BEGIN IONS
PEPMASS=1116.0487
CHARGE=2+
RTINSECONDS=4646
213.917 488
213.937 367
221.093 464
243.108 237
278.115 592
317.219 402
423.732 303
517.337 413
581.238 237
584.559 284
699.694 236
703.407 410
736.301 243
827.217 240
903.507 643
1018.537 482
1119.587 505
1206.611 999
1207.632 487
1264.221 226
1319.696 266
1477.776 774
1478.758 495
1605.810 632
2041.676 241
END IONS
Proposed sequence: GYGYGQGAGTLSTDK(+72.02)GESLGIK (moderate)
Assigned peaks: 221.093 is b2 | 243.108 is internal GQG | 278.115 is b3 | 317.219 is y3 | 517.337 is y5 | 703.407 is y7 | 736.301 is b8-H2O | 903.507 is y8 | 1018.537 is y9 | 1119.587 is y10 | 1206.611 is y11 | 1319.696 is y12 | 1477.776 is y14 | 1605.810 is y16

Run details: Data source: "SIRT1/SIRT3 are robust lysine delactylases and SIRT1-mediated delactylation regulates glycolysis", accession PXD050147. The sample was obtained from Homo sapiens. Sample details: strain: HepG2; material: cells; health: hepatoblastoma; genotype: SIRT1 knockout; extract: lysine lactylation peptide enrichment (pan anti-Kla). Digestion enzyme: trypsin. Data were collected with HCD fragmentation on Q Exactive HF.